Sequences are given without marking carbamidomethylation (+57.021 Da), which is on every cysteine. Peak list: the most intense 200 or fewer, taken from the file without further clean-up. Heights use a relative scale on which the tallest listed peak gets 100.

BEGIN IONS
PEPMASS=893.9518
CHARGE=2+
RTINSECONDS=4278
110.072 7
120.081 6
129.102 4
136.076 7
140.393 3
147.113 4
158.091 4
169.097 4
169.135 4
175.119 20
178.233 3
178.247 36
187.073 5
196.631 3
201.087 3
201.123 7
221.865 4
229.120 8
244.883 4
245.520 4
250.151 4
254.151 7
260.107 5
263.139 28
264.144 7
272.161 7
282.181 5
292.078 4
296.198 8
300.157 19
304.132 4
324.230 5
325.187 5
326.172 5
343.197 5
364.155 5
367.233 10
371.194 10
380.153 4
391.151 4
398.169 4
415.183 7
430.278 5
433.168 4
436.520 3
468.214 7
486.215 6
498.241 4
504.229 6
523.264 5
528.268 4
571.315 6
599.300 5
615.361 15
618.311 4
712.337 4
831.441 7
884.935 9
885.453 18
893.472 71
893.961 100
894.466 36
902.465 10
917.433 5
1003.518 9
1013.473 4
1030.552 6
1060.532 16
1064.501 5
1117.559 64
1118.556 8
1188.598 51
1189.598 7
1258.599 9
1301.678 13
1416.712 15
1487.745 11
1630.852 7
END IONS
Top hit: AN(deam)LADLAGGTATDNAAIAR, probability 98%
Chemical formula: C73H123N23O29
Theoretical neutral mass: 1785.8857 Da
Error: +1.9 ppm
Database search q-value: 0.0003
Observed mass: 1785.889 Da
Matched peaks: 175.119 = y1; 430.278 = y4; 615.361 = y6; 831.441 = y8; 902.465 = y9; 1003.518 = y10; 1060.532 = y11; 1117.559 = y12; 1188.598 = y13; 1301.678 = y14; 1416.712 = y15; 1487.745 = y16; 187.073 = b2; 300.157 = b3; 371.194 = b4; 486.215 = b5; 599.300 = b6; 158.091 = y1-NH3; 468.214 = b5-H2O; 272.161 = a3; 343.197 = a4; 884.935 = p-H2O^2+; 885.453 = p-NH3^2+; 201.123 = int. N(deam)L-CO; 229.120 = int. N(deam)L; 415.183 = int. N(deam)LAD; 1118.556 = y12 13C; 1189.598 = y13 13C

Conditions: Species: Moorella thermoacetica ATCC 39073. The digest was prepared with trypsin. The measurements used Orbitrap Fusion Lumos as the mass spectrometer and HCD for fragmentation.